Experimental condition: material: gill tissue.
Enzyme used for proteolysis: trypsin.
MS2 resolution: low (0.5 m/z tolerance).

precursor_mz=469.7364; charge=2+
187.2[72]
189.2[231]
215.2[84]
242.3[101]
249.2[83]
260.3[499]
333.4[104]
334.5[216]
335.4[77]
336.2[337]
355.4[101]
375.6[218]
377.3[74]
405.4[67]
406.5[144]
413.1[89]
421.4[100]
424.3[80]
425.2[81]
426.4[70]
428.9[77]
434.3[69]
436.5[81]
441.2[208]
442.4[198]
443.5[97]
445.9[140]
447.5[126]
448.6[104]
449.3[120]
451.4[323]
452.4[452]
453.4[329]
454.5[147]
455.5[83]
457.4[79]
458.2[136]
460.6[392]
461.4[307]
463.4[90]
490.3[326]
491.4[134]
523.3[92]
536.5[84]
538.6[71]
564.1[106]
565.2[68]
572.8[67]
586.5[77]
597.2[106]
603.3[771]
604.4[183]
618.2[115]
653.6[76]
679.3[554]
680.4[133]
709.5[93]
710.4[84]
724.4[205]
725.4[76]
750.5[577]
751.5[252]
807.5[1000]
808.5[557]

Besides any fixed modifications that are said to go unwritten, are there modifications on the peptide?
No modifications to list.

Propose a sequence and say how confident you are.
1) MGFIDDIK: firm

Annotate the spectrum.
189.2 = b2; 242.3 = y2-H2O; 260.3 = y2; 336.2 = b3; 449.3 = b4; 460.6 = precursor-H2O^2+; 490.3 = y4; 491.4 = y4 13C; 586.5 = y5-NH3; 603.3 = y5; 604.4 = y5 13C; 679.3 = b6; 680.4 = b6 13C; 750.5 = y6; 751.5 = y6 13C; 807.5 = y7; 808.5 = y7 13C